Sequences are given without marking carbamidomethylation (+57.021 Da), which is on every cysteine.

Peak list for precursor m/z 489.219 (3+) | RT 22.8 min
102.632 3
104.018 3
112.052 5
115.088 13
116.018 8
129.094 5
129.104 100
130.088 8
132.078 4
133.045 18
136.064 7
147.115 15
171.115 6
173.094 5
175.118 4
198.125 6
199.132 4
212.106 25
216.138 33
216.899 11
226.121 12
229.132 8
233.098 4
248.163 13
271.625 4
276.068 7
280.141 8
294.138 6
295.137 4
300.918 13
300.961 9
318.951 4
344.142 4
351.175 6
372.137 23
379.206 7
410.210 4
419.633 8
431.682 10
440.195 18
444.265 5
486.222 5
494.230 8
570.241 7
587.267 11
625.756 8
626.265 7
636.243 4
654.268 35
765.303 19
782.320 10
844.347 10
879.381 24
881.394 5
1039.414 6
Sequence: SKPNCPQCDMTK
Estimated confidence: 0.99
Lower-ranked matches: -
Modified residues: only the fixed ones; Elemental formula: C57H96N18O21S3; Theoretical neutral mass: 1464.6160 Da; Matched intensity: 71%; Bond coverage: 9 of 11; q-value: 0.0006; Neutral mass: 1464.635 Da; Cleavage: one end was not made by the enzyme; Residues whose order the peaks leave open: S1-K2, P3-N4
Peak labels: 129.104 y1-H2O, 130.088 y1-NH3, 133.045 imm(C(cam)), 147.115 y1, 198.125 b2-H2O, 212.106 internal PN, 216.138 b2, 226.121 internal PQ, 233.098 internal MT, 248.163 y2, 276.068 internal CD, 294.138 b5++, 372.137 internal PNC, 379.206 y3, 410.210 b4-NH3, 431.682 y7-NH3++, 440.195 y7++, 494.230 y4, 570.241 b5-NH3, 587.267 b5, 625.756 y10++, 654.268 y5, 765.303 y6-NH3, 782.320 y6, 879.381 y7, 1039.414 y8

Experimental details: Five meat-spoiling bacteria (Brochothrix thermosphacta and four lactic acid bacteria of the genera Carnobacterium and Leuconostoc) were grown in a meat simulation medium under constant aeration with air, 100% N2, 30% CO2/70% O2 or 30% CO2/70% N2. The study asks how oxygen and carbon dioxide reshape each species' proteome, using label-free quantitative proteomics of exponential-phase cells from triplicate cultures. Sample conditions: material: bacterial cells; medium: meat simulation medium; time: exponential growth phase. Proteolysis: trypsin. MS instrument: Q Exactive HF-X | fragmentation: HCD.